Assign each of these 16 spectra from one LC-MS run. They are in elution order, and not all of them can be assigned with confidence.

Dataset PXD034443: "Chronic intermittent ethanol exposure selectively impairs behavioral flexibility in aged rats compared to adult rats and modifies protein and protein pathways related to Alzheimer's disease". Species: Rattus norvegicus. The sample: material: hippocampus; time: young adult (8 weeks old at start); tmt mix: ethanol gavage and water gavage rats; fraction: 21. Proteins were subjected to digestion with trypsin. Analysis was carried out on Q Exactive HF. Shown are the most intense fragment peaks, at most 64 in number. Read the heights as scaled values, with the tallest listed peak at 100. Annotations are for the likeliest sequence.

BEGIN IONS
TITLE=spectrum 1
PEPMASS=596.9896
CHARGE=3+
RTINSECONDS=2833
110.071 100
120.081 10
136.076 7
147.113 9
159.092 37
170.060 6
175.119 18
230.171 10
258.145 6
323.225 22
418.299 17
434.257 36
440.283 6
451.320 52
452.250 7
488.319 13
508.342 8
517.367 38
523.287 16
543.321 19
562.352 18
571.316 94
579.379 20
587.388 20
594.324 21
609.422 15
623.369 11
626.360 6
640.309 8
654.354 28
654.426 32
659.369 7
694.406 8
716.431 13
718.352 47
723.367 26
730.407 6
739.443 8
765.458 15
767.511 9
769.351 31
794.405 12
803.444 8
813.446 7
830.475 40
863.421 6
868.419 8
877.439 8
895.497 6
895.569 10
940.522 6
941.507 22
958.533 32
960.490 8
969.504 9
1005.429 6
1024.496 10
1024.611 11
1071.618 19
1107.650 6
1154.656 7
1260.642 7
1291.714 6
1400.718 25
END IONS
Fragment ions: 110.07 imm(H), 571.32 b2, 718.35 b3, 830.48 y7, 434.26 b1, 958.53 y8, 654.35 b3-CH4SO, 941.51 y8-NH3, 587.39 y5, 543.32 a2, 1071.62 y9, 175.12 y1, 716.43 y6, 488.32 y4, 813.45 y7-NH3, 1154.66 y10-CH4SO, 1291.71 y11-CH4SO, 895.50 b5-CH4SO, 940.52 y8-H2O
Plausible peptides:
1. [TMTpro]-EHM[Oxidation]IQNEVSILR, 0.75

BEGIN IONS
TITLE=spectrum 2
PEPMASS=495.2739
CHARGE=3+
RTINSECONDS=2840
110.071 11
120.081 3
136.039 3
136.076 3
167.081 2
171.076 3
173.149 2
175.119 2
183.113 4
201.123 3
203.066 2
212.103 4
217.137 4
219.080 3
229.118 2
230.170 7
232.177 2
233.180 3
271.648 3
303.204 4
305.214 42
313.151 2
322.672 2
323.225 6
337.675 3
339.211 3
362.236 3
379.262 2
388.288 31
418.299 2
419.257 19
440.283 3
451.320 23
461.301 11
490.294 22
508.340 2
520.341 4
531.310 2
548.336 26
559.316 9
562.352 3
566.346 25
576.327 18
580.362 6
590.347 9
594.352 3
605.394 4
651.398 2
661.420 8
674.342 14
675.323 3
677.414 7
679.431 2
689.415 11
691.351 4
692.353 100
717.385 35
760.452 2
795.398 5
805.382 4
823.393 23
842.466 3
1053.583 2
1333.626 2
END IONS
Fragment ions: 692.35 b4, 305.21 tag ion, 548.34 y2, 451.32 y1, 823.39 b5, 490.29 b2, 419.26 b1, 674.34 b4-H2O, 559.32 b3-H2O, 661.42 y3, 795.40 a5, 805.38 b5-H2O, 675.32 b4-NH3, 531.31 y2-NH3, 203.07 int SD
Plausible peptides:
1. [TMTpro]-NASDMID[Dehydrated]K[TMTpro], 0.85
Theoretical neutral mass: 1482.7998 Da | Order taken from the database: S3-D4

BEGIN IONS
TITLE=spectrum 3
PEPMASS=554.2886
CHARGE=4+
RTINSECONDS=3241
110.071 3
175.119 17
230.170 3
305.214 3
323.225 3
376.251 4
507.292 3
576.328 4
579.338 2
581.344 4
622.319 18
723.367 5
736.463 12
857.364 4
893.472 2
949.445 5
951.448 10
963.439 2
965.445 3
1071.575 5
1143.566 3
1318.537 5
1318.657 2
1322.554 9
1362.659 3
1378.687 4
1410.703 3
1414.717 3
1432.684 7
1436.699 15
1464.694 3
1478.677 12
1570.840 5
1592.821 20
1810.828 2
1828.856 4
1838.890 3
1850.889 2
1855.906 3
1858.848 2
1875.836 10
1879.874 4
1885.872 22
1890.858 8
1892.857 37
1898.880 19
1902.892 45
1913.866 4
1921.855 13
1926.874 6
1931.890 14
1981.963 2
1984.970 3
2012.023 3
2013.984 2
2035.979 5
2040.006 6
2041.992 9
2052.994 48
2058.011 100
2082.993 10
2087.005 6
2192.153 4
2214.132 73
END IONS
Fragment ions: 2214.13 precursor, 1592.82 y11, 622.32 b3, 175.12 y1, 1478.68 b11, 736.46 y3, 2040.01 b13, 723.37 b4, 1071.58 y6, 376.25 b1, 1378.69 y9, 1143.57 b8, 1838.89 y13, 2012.02 a13, 507.29 b2, 305.21 tag ion, 893.47 b6
Plausible peptides:
1. [TMTpro]-AMDTLGVEYGDK[TMTpro]ER + a sodium ion in place of a proton (+21.982 Da) (site open), 0.90
Protein: Guanine nucleotide-binding protein G(o) subunit alpha (Gnao1, P59215) | Protein positions: 87-100

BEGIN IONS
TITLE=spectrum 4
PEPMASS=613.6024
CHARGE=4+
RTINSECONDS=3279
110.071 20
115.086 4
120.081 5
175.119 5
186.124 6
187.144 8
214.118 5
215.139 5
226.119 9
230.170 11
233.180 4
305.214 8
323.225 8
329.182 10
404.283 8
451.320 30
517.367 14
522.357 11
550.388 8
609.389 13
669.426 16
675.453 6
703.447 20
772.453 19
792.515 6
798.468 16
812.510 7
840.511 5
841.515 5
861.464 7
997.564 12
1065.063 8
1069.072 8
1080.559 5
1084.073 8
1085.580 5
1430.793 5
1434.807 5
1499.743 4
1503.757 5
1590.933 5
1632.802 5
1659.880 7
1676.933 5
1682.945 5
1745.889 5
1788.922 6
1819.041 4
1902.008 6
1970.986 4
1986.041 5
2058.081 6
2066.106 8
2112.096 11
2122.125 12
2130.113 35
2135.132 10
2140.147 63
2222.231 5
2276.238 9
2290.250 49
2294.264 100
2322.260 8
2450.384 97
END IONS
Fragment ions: 451.32 y1, 305.21 tag ion, 550.39 y2, 1659.88 b9, 861.46 b5, 792.52 y4, 1902.01 b11, 1788.92 b10, 1590.93 y8, 1819.04 y10
Plausible peptides:
1. [TMTpro]-AQELDK[TMTpro]TQDELVK[TMTpro] and a sodium ion in place of a proton (+21.982 Da), position not fixed by the fragments, 0.40

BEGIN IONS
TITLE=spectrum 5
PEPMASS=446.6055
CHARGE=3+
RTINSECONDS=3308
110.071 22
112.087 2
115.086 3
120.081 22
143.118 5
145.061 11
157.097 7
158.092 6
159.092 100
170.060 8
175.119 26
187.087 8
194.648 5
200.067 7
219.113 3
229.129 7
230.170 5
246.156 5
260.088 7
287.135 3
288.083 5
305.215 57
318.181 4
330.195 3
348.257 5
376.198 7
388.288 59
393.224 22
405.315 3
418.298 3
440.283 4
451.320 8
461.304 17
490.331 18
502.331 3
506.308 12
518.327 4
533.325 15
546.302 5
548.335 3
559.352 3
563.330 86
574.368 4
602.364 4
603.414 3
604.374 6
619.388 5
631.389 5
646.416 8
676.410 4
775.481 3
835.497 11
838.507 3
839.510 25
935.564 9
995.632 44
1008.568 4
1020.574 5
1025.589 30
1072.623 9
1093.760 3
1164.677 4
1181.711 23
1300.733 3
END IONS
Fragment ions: 159.09 imm(W), 563.33 y5, 305.22 tag ion, 995.63 y6, 175.12 y1, 1181.71 y7, 120.08 imm(F), 393.22 y3, 490.33 int K[TMTpro]G, 506.31 y4, 157.10 b2, 376.20 y3-NH3, 229.13 y2-NH3, 158.09 y1-NH3, 619.39 int WK[TMTpro], 246.16 y2, 546.30 y5-NH3, 318.18 int GLF, 1164.68 y7-NH3, 676.41 int WK[TMTpro]G, 219.11 int FA, 603.41 int K[TMTpro]GL, 775.48 b4, 112.09 imm(R-NH3)
Plausible peptides:
1. GVWK[TMTpro]GLFAR, 0.99
Theoretical neutral mass: 1336.7940 Da | Protein: Solute carrier family 25 member 3 (Slc25a3, P16036) | Protein positions: 304-312 | Order taken from the database: G1-V2

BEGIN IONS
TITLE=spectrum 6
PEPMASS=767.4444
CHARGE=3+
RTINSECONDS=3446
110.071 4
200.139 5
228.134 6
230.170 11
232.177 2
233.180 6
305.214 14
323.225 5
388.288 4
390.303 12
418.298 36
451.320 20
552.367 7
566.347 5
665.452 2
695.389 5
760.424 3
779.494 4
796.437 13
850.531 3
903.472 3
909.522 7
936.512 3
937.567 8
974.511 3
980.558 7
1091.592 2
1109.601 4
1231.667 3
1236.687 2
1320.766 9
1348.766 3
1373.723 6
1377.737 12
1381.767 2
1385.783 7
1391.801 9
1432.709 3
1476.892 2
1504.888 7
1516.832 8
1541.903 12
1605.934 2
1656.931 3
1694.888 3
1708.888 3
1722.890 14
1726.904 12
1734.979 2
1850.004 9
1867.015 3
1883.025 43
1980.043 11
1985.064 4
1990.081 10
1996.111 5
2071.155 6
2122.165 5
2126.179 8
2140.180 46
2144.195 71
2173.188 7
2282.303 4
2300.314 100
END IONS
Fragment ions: 2300.31 precursor, 1883.03 y11, 418.30 b1, 451.32 y1, 305.21 tag ion, 796.44 y4, 1541.90 y8, 390.30 a1, 1391.80 b7, 1320.77 b6, 1850.00 b11, 1504.89 b8, 909.52 y5, 980.56 y6, 566.35 y2, 695.39 y3, 1109.60 y7, 974.51 int PEDK[TMTpro]EA, 1656.93 y9, 903.47 int PEDK[TMTpro]E, 1605.93 b9, 1734.98 b10, 1091.59 y7-H2O, 1476.89 a8
Plausible peptides:
1. [TMTpro]-LPEDK[TMTpro]EALTEDK[TMTpro], 0.99
Theoretical neutral mass: 2299.3093 Da | Protein: Ubiquitin-like modifier-activating enzyme 1 (Uba1, Q5U300) | Protein positions: 432-443 | Order taken from the database: P2-E3

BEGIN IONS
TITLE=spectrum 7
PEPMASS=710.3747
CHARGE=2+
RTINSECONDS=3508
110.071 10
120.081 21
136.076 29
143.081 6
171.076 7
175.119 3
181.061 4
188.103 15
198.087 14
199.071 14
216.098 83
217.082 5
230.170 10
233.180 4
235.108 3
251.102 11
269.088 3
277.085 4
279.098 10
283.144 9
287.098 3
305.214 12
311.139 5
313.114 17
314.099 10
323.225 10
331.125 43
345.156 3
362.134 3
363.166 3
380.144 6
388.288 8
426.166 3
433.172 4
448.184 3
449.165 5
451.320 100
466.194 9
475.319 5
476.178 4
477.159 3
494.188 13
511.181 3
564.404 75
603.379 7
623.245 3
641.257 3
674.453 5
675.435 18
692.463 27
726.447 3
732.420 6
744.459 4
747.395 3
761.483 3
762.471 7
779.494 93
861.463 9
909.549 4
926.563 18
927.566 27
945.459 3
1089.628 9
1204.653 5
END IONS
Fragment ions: 451.32 y1, 779.49 y4, 216.10 b2, 564.40 y2, 331.13 b3, 136.08 imm(Y), 692.46 y3, 120.08 imm(F), 675.44 y3-NH3, 926.56 y5, 313.11 b3-H2O, 188.10 a2, 199.07 b2-NH3, 198.09 b2-H2O, 494.19 b4, 305.21 tag ion, 251.10 int DY-CO, 314.10 b3-NH3, 279.10 int DY, 283.14 int YF-CO, 466.19 a4, 1089.63 y6, 762.47 y4-NH3, 380.14 int TDY, 1204.65 y7, 311.14 int YF, 674.45 y3-H2O, 217.08 int TD, 476.18 b4-H2O, 761.48 y4-H2O, 477.16 b4-NH3, 426.17 int DYF, 641.26 b5, 362.13 int TDY-H2O, 363.17 int FSQ, 345.16 int FSQ-H2O, 623.25 b5-H2O, 235.11 int FS
Plausible peptides:
1. NTDYFSQLK[TMTpro], 0.99
Theoretical neutral mass: 1418.7366 Da | Protein: 5'-nucleotidase (Nt5c3a, A6K120) | Protein positions: 254-262 | Order taken from the database: N1-T2

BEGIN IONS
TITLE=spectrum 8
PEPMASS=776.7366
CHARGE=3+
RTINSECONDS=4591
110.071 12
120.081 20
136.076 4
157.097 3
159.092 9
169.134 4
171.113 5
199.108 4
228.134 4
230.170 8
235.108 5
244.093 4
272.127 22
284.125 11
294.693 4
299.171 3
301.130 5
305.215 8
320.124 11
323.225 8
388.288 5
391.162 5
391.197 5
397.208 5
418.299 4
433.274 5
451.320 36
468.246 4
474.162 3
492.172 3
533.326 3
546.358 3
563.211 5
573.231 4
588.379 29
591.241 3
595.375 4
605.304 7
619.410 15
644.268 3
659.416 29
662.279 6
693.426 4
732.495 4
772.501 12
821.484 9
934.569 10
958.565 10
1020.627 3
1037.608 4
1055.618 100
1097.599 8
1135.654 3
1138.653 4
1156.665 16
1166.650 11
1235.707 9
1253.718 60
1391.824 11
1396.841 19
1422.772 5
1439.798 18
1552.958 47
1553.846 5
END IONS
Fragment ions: 1055.62 y7, 1253.72 y9, 451.32 y1, 588.38 y2, 659.42 y3, 272.13 b3, 120.08 imm(F), 1439.80 y10, 1156.67 y8, 772.50 y4, 110.07 imm(H), 284.13 int PGE, 320.12 int GDF, 958.57 y6, 1235.71 y9-H2O, 159.09 imm(W), 305.22 tag ion, 605.30 int PGEIAH, 662.28 b7, 397.21 int PGEI, 1422.77 y10-NH3, 1553.85 y11, 171.11 int PT-CO, 301.13 int NW, 391.16 int FGDA, 1138.65 y8-H2O, 294.69 y2 2+, 468.25 int PGEIA, 1037.61 y7-H2O, 573.23 b6-H2O, 199.11 int PT, 244.09 int GDA, 228.13 int IN, 299.17 int AIN, 157.10 b2, 644.27 b7-H2O, 591.24 b6
Plausible peptides:
1. VGDFGDAINWPTPGEIAHK[TMTpro], 0.99
Theoretical neutral mass: 2327.1871 Da | Protein: La ribonucleoprotein 1, translational regulator (Larp1, A0A8I6GJC3) | Protein positions: 272-290 | Order taken from the database: V1-G2, F4-D6, G14-E15

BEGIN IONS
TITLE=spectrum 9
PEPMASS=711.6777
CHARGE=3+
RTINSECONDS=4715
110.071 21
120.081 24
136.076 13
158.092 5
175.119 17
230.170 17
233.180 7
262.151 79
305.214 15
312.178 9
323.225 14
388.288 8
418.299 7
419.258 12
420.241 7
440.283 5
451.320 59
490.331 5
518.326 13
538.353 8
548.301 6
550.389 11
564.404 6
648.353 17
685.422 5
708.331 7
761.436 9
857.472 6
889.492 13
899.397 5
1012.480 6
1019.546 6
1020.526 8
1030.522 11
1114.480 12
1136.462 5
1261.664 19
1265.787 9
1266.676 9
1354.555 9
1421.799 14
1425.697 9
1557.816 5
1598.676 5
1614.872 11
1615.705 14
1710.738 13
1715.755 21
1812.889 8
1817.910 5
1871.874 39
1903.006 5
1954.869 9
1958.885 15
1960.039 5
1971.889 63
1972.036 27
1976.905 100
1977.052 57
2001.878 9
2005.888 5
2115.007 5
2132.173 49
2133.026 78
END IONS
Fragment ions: 262.15 y2, 2133.03 precursor, 1871.87 b14, 120.08 imm(F), 175.12 y1, 305.21 tag ion, 1615.71 y14, 518.33 b2, 136.08 imm(Y), 1114.48 y9, 419.26 b1, 1425.70 b10, 708.33 y6, 1019.55 b7, 490.33 a2, 1598.68 y14-NH3, 158.09 y1-NH3
Plausible peptides:
1. [TMTpro]-NVPPGLDEYNPFSDSR plus a sodium ion in place of a proton (+21.982 Da), site not determined, 0.40

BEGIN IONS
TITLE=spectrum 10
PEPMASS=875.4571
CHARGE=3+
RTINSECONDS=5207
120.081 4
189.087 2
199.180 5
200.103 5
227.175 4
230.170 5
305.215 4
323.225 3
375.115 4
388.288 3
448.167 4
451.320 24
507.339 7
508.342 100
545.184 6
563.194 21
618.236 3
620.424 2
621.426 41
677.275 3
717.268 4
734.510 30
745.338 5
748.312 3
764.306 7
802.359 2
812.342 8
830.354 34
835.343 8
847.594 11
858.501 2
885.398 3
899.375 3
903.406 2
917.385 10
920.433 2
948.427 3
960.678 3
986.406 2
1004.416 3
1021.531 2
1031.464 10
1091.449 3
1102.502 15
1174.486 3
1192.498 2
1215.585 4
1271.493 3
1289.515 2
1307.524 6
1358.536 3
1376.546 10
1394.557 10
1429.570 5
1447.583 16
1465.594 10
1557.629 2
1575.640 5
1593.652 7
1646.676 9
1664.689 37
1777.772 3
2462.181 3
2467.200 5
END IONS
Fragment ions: 508.34 y2, 621.43 y3, 1664.69 b18, 830.35 b9, 734.51 y4, 451.32 y1, 563.19 b6, 1447.58 b16-H2O, 847.59 y5, 917.39 b10, 1394.56 b15, 1465.59 b16, 1376.55 b15-H2O, 1646.68 b18-H2O, 812.34 b9-H2O, 1593.65 b17, 1307.52 b14, 545.18 b6-H2O, 200.10 int AQ, 199.18 int LI-CO, 1575.64 b17-H2O, 305.22 tag ion, 717.27 b8, 448.17 b5, 227.18 int LI, 375.12 int GSDD, 1004.42 b11, 899.38 b10-H2O, 1174.49 b13-H2O, 960.68 y6, 1777.77 b19, 1091.45 b12, 986.41 b11-H2O, 1192.50 b13, 802.36 a9, 1289.52 b14-H2O, 189.09 b2
Plausible peptides:
1. TSGSDDPGLSSSTDSAQALILLGK[TMTpro], 0.99
Theoretical neutral mass: 2623.3513 Da | Order taken from the database: T1-S2, G3-D5, P7-G8

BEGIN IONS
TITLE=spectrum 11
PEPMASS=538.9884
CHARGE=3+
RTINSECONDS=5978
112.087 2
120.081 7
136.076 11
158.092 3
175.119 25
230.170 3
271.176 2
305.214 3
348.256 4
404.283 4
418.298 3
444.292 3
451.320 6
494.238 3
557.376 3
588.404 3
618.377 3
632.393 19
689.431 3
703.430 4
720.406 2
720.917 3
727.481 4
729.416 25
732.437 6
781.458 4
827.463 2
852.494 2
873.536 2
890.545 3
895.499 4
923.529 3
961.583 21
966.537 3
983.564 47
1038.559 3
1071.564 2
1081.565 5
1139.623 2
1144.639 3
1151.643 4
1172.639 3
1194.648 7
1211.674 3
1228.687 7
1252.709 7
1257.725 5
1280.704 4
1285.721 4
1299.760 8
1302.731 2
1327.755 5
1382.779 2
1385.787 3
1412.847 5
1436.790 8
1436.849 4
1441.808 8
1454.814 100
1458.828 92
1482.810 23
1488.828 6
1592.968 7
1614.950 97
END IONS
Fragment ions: 1614.95 precursor, 175.12 y1, 961.58 y9, 136.08 imm(Y), 1299.76 a10, 1194.65 y11-NH3, 1228.69 b9, 1327.76 b10, 1081.57 y10-NH3, 404.28 b1, 727.48 y7, 1211.67 y11, 305.21 tag ion, 557.38 y5, 890.55 y8, 444.29 y4, 158.09 y1-NH3, 112.09 imm(R-NH3), 271.18 y2-NH3
Plausible peptides:
1. [TMTpro]-VLDAYGLLGVLR + a sodium ion in place of a proton (+21.982 Da) (site open), 0.90
Protein: Synaptojanin-1 (Synj1, Q62910) | Protein positions: 56-67

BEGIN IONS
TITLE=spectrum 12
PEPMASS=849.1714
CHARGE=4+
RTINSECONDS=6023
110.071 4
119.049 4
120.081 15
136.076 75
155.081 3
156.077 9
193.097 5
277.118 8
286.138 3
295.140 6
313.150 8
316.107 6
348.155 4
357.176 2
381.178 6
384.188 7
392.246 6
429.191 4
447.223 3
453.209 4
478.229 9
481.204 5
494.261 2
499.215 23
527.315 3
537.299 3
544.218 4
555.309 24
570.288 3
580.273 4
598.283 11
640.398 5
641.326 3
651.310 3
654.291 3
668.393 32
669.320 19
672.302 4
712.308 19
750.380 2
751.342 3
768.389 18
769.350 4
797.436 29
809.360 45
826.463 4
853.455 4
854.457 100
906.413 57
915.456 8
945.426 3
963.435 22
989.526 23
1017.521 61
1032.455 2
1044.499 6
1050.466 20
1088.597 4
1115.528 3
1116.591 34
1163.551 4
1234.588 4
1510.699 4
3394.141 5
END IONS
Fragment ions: 854.46 b5, 136.08 imm(Y), 1017.52 b6, 906.41 y8, 809.36 y7, 1116.59 b7, 668.39 b3, 797.44 b4, 555.31 b2, 989.53 a6, 499.22 int PSQAD, 963.44 y9, 1050.47 y10, 712.31 y6, 120.08 imm(F), 598.28 int PSQADV, 156.08 y1, 478.23 int PPPAD, 313.15 int PSQ, 277.12 int FE, 384.19 int PSQA, 392.25 b1, 316.11 y2, 381.18 int PPAD, 295.14 int PSQ-H2O, 640.40 a3, 544.22 y4, 429.19 y3, 826.46 a5, 1163.55 y11, 348.16 int FEA, 1510.70 y14, 1088.60 a7, 1234.59 y12, 110.07 imm(H), 654.29 int PPADLC[Carbamidomethyl], 286.14 int ADV, 155.08 int GP, 527.32 a2, 447.22 int YVPS, 945.43 y9-H2O, 537.30 b2-H2O, 357.18 int ADVA, 1032.46 y10-H2O, 494.26 int PPADL
Plausible peptides:
1. [TMTpro]-SYIEGYVPSQADVAVFEAISGPPPADLC[Carbamidomethyl]H, 0.99
Theoretical neutral mass: 3392.6559 Da | Protein: Elongation factor 1-beta (Eef1b2, A6IPG1) | Protein positions: 23-51 | Order taken from the database: P8-V15, F16-E17, P24-A25

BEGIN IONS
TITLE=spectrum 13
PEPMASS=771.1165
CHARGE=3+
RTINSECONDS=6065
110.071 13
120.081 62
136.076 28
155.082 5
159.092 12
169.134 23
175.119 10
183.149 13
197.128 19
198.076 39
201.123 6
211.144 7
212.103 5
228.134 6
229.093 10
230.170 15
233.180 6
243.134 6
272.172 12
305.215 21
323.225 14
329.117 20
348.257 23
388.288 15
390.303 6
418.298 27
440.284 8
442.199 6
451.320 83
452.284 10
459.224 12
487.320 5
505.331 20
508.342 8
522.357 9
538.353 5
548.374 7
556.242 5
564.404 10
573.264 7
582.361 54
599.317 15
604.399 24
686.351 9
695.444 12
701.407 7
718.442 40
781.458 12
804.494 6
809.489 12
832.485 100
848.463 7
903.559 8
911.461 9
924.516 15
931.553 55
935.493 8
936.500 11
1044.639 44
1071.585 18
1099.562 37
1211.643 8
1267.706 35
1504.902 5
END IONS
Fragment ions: 832.49 b5, 451.32 y1, 120.08 imm(F), 931.55 b6, 582.36 y2, 1044.64 b7, 718.44 b4, 1267.71 y8, 418.30 b1, 604.40 b3, 169.13 int PV-CO, 305.22 tag ion, 505.33 b2, 197.13 int PV, 1071.59 y6, 924.52 y5, 183.15 int LP-CO, 809.49 y4, 695.44 y3, 459.22 int PVFD, 229.09 int NN, 686.35 int PVFDNL, 903.56 a6, 573.26 int PVFDN, 211.14 int LP, 804.49 a5, 390.30 a1, 228.13 int NL, 487.32 b2-H2O
Plausible peptides:
1. [TMTpro]-ISVNNVLPVFDNLMK[TMTpro], 0.99
Theoretical neutral mass: 2310.3267 Da | Protein: Cathepsin D (Ctsd, A6HY44) | Protein positions: 201-215 | Order taken from the database: P8-V9

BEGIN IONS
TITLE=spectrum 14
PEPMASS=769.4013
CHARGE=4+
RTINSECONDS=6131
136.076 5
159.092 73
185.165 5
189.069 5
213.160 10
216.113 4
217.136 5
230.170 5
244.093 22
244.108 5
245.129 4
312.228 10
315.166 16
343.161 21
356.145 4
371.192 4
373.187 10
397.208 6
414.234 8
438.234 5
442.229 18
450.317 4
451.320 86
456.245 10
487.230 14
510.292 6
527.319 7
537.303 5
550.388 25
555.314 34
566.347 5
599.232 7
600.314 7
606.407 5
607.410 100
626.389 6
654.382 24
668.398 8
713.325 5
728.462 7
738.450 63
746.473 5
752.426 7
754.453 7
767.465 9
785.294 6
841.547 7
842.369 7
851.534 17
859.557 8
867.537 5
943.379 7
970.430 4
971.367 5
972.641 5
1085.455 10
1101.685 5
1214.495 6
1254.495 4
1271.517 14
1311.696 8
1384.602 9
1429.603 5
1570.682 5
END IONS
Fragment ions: 607.41 y3, 451.32 y1, 159.09 imm(W), 738.45 y4, 555.31 b6, 550.39 y2, 654.38 b7, 244.09 b3, 343.16 b4, 442.23 b5, 851.53 y5, 315.17 a4, 487.23 int PFQN, 373.19 int PFQ, 213.16 int VL, 312.23 int VVL, 767.47 b8, 414.23 a5, 527.32 a6, 599.23 int PEEQD, 626.39 a7, 217.14 int PF-CO, 537.30 b6-H2O, 185.17 int VL-CO, 713.33 int PFQNPE, 189.07 int MG, 244.11 int GW, 245.13 int PF, 216.11 int GW-CO, 371.19 int GDVV, 356.15 int PEE
Plausible peptides:
1. AGDVVLVIPFQNPEEQDEGWLMGVK[TMTpro], 0.90
Theoretical neutral mass: 3073.5755 Da | Protein: Myc box-dependent-interacting protein 1 (Bin1, O08839) | Protein positions: 538-562 | Order taken from the database: A1-D3, P9-W20

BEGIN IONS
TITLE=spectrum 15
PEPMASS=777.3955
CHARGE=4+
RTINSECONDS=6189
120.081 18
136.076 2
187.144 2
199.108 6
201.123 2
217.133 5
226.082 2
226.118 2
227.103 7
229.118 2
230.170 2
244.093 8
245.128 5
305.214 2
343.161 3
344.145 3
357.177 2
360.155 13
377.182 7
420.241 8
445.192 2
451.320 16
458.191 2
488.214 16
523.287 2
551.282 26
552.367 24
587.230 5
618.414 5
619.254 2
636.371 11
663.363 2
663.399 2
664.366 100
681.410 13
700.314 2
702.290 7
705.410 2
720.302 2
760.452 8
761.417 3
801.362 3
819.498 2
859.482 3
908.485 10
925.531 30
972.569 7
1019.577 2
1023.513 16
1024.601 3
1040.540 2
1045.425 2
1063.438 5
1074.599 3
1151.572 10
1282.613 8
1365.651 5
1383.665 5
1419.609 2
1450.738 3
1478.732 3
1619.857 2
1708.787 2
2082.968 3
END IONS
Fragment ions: 664.37 b3, 925.53 y5, 551.28 b2, 552.37 y2, 120.08 imm(F), 451.32 y1, 1023.51 b6, 488.21 int PFDQ, 360.16 int PFD, 681.41 y3, 636.37 a3, 1151.57 b7, 908.49 b5, 420.24 b1, 1282.61 b8, 244.09 int DQ, 760.45 y4-H2O, 227.10 int PE, 199.11 int PE-CO, 1365.65 b9-H2O, 217.13 int PF-CO, 1383.67 b9, 245.13 int PF, 343.16 int DLN, 761.42 b4, 344.15 int IDD, 1478.73 b10-H2O, 1024.60 y6, 2082.97 b15, 1708.79 b12-H2O, 305.21 tag ion, 663.40 y3-H2O, 523.29 a2, 619.25 int PFDQM, 445.19 int TIDD, 357.18 int LNE, 229.12 int ID, 720.30 int PFDQMT, 458.19 int DDLN, 201.12 int ID-CO
Plausible peptides:
1. [TMTpro]-N[Deamidated]MIPFDQMTIDDLNEVFPETK[TMTpro], 0.99
Theoretical neutral mass: 3105.5536 Da | Protein: ATP synthase peripheral stalk subunit d, mitochondrial (Atp5pd, P31399) | Protein positions: 124-144 | Order taken from the database: I10-E15, F17-P18

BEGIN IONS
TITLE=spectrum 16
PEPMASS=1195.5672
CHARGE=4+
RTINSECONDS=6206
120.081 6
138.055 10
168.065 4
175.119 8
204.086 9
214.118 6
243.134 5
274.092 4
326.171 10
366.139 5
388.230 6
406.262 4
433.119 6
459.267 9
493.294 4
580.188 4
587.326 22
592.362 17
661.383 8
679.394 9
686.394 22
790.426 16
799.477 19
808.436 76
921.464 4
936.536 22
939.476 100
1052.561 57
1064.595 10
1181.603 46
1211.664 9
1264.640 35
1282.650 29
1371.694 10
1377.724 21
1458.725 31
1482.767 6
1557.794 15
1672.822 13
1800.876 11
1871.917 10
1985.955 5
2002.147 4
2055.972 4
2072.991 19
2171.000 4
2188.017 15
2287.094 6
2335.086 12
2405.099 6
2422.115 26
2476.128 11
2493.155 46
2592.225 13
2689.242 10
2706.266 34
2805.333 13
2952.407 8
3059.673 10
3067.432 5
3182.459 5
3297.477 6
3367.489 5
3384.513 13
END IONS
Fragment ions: 939.48 b6, 808.44 b5, 1052.56 b7, 2493.16 y22, 1181.60 b8, 1264.64 b9-H2O, 2706.27 y24, 1458.73 y12, 1282.65 b9, 2422.12 y21, 686.39 y6, 936.54 y8, 587.33 y5, 1377.72 b10-H2O, 2072.99 y18, 799.48 y7, 592.36 b3, 790.43 b5-H2O, 1557.79 y13, 2188.02 b17, 2805.33 y25, 1672.82 y14, 2592.23 b21, 3384.51 y30, 2335.09 y20, 1800.88 y15, 2476.13 y22-NH3, 1064.60 y9, 2689.24 b22-H2O, 1871.92 y16, 1371.69 y11, 459.27 y4, 1211.66 y10, 679.39 b4, 2952.41 y26, 175.12 y1, 661.38 b4-H2O, 120.08 imm(F), 3297.48 y29, 2287.09 b18, 1482.77 b11, 433.12 int SDDD, 214.12 int VN, 2405.10 y21-NH3, 388.23 y3, 3367.49 y30-NH3, 3067.43 y27, 1985.96 y17, 3182.46 y28, 243.13 int LE, 921.46 b6-H2O, 406.26 b1, 2171.00 b17-NH3, 2055.97 b16-H2O, 493.29 b2
Plausible peptides:
1. [TMTpro]-TSVSEMLETLSDDDFVNVASFN[Deamidated]SNAQDVSC[Carbamidomethyl]FQHLVQANVR, 0.85
2. [TMTpro]-TSVSEMLETLSDDDFVNVASFNSN[Deamidated]AQDVSC[Carbamidomethyl]FQHLVQANVR, 0.05
Theoretical neutral mass: 4778.2401 Da | Protein: Voltage-dependent calcium channel subunit alpha-2/delta-1 (Cacna2d1, P54290) | Protein positions: 273-312 | Order taken from the database: N38-V39